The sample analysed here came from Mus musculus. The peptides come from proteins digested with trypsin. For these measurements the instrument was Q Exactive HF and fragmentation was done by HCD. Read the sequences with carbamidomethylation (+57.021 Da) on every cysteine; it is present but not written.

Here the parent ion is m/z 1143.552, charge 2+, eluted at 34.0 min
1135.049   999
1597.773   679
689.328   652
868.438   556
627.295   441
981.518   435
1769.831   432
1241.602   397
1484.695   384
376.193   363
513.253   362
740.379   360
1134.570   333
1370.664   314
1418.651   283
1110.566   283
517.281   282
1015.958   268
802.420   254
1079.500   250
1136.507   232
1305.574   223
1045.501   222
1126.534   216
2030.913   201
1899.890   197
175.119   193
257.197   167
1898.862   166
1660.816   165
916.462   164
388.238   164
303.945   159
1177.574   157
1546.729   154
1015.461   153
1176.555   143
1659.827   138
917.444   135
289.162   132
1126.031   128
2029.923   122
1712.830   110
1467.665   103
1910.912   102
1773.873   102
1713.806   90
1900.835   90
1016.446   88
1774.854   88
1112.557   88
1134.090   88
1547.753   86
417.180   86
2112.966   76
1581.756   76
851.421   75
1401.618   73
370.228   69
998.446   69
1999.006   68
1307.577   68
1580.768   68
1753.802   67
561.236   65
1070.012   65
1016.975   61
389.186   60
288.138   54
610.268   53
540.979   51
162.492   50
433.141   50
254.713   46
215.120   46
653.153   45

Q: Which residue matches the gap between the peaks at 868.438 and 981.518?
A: The separation is 113.080, consistent with leucine or isoleucine (L/I) at residue mass 113.084.

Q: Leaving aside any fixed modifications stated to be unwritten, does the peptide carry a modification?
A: No, nothing to report.

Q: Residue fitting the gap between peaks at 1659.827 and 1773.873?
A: Subtraction gives 114.046, which matches the residue mass of asparagine (N) (114.043).

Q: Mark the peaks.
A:
m/z 175.12: y1
m/z 257.20: b2
m/z 289.16: y2
m/z 370.23: b3-18
m/z 376.19: y3
m/z 388.24: b3
m/z 389.19: int. KME
m/z 433.14: int. MEGD
m/z 513.25: y4
m/z 517.28: b4
m/z 610.27: y5-17
m/z 627.30: y5
m/z 689.33: b6
m/z 740.38: y6
m/z 802.42: b7
m/z 851.42: y7-17
m/z 868.44: y7
m/z 916.46: b8
m/z 981.52: y8
m/z 1015.46: y17^2
m/z 1015.96: y17^2 iso1
m/z 1045.50: b9
m/z 1079.50: y18^2
m/z 1110.57: y9
m/z 1135.05: precursor-17^2
m/z 1176.56: b10
m/z 1241.60: y10
m/z 1305.57: b11
m/z 1370.66: y11
m/z 1401.62: b12-17
m/z 1418.65: b12
m/z 1467.67: y12-17
m/z 1484.70: y12
m/z 1546.73: b13
m/z 1580.77: y13-17
m/z 1597.77: y13
m/z 1659.83: b14
m/z 1660.82: b14 iso1
m/z 1712.83: y14
m/z 1769.83: y15
m/z 1773.87: b15
m/z 1898.86: y16
m/z 1910.91: b16
m/z 2029.92: y17
m/z 2030.91: y17 iso1

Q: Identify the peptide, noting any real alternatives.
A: {"KKMEGDLNEMEIQLNHSNR": "99%"}

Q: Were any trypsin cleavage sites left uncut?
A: Missed cleavage count: 2; located after K1 and K2.

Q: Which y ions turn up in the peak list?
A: y1, y2, y3, y4, y5, y6, y7, y8, y9, y10, y11, y12, y13, y14, y15, y16, y17 and y18.

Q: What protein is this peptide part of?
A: Myosin-2 (Myh2, G3UW82), residues 1623 to 1641; the same sequence is also encoded elsewhere (other genes: 1).